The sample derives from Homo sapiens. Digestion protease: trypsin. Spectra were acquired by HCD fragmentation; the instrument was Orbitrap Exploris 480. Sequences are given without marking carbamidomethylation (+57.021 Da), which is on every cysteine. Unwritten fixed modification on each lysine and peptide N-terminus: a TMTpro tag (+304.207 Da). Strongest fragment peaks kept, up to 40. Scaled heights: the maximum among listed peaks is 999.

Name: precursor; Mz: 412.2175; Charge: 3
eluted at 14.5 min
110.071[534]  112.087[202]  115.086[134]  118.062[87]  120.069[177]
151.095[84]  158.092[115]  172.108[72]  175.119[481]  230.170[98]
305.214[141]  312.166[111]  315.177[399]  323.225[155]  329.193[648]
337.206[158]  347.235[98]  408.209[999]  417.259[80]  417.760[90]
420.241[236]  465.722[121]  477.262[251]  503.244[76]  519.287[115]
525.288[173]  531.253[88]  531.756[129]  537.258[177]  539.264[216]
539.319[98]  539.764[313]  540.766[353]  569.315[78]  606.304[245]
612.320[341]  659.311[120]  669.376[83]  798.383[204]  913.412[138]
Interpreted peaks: 175.119 (y1), 329.193 (y3), 315.177 (y6^2), 408.209 (y8^2), 420.241 (b1), 477.262 (b2), 606.304 (b3), 158.092 (y1-NH3), 312.166 (y3-NH3), 525.288 (y5-NH3), 612.320 (y6-NH3), 798.383 (y8-NH3), 112.087 (imm. R-NH3), 305.214 (tag ion)
Peptide call: DGESGRPGR (95%)
Molecular formula: C43[13C]7H84N16[15N]2O18
Monoisotopic mass: 1233.6387 Da
Share of listed intensity explained: 54%
Backbone bonds with an ion: 5 of 8
From protein: Collagen alpha-1(III) chain (COL3A1, P02461)
Organism: Homo sapiens
Neutral mass: 1233.631 Da